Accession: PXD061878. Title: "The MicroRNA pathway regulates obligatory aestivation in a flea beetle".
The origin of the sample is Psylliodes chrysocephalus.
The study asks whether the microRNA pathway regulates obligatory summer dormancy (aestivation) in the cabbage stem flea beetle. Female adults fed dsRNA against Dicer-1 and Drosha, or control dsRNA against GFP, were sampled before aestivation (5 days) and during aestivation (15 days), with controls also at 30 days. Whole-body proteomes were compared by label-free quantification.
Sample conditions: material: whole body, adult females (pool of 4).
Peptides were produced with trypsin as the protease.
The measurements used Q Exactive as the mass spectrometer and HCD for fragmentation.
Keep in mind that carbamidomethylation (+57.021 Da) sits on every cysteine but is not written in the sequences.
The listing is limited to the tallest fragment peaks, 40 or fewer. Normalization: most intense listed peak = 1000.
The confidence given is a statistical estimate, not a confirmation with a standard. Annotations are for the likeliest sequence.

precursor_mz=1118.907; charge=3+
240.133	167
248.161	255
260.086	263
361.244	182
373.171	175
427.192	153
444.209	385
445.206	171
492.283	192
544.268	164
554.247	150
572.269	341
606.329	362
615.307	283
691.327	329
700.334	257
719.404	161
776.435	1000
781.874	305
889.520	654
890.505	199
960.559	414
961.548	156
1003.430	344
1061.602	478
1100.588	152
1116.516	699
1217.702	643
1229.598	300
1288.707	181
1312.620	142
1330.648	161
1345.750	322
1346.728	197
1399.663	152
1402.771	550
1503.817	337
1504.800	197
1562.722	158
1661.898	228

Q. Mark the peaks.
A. 248.161 is y2+; 361.244 is y3+; 492.283 is y4+; 606.329 is y5+; 719.404 is y6+; 776.435 is y7+; 889.520 is y8+; 960.559 is y9+; 1061.602 is y10+; 1217.702 is y12+; 1345.750 is y14+; 1402.771 is y15+; 1503.817 is y16+; 1661.898 is y18+; 260.086 is b3+; 373.171 is b4+; 444.209 is b5+; 572.269 is b6+; 1003.430 is b10+; 1116.516 is b11+; 1229.598 is b12+; 1330.648 is b13+; 554.247 is b6-H2O+; 1312.620 is b13-H2O+; 1399.663 is b14-H2O+; 1562.722 is b15-H2O+

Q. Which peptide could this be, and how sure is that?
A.
#1 SGDLAQSDTQILTSYISATGGAVGTALGLNMLTK (confidence 98%)

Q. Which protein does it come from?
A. Sidoreflexin (PSYICH_LOCUS658, A0A9P0CI27), residues 139 to 172.